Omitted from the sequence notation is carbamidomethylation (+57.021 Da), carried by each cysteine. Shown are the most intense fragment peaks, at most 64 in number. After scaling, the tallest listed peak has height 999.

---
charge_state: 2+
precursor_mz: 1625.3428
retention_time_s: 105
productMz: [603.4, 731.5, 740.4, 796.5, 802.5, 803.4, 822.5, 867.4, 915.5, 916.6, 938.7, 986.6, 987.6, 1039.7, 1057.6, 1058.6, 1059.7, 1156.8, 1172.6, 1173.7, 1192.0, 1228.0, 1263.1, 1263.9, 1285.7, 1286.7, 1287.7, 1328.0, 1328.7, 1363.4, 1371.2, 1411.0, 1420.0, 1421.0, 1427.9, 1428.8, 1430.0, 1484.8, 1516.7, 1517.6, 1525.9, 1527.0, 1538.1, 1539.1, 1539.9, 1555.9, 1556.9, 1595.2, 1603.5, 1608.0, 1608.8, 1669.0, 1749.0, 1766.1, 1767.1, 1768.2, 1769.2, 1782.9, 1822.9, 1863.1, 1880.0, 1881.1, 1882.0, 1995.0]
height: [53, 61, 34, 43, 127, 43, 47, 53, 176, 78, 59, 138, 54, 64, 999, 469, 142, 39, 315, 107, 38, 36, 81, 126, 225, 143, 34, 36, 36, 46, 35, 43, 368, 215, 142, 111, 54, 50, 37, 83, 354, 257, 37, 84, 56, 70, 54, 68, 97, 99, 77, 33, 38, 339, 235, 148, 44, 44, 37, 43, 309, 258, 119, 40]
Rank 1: AQPDLAEAAATTTENPLQK[Methyl]IDAALAQVDTLR - probable
Modified residues: methylation on K19 | Chemical formula: C139H233N39O50 | Precursor mass error: -5.5 ppm | Cleavages seen: 21 of 30 | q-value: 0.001 | Measured neutral mass: 3248.671 Da
Matched peaks: 603.4 is y5, 731.5 is y6, 796.5 is b8, 802.5 is y7, 803.4 is y7 M+1, 867.4 is b9, 915.5 is y8, 916.6 is y8 M+1, 938.7 is b10, 986.6 is y9, 987.6 is y9 M+1, 1057.6 is y10, 1058.6 is y10 M+1, 1156.8 is y21^2+, 1172.6 is y11, 1173.7 is y11 M+1, 1263.1 is y24^2+, 1285.7 is y12, 1286.7 is y12 M+1, 1328.0 is y25^2+, 1363.4 is y26^2+, 1420.0 is y27^2+, 1427.9 is y13, 1428.8 is y13 M+1, 1484.8 is b15, 1525.9 is y29^2+, 1555.9 is y14, 1556.9 is y14 M+1, 1669.0 is y15, 1749.0 is y16-17, 1766.1 is y16, 1767.1 is y16 M+1, 1822.9 is b18, 1863.1 is y17-17, 1880.0 is y17, 1881.1 is y17 M+1

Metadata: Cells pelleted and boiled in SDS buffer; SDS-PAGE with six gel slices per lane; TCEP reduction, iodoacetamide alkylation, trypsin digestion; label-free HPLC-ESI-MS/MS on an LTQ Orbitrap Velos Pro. The proteins had been digested by trypsin. Which instrument? LTQ Orbitrap Velos. MS2 resolution: low (0.5 m/z tolerance).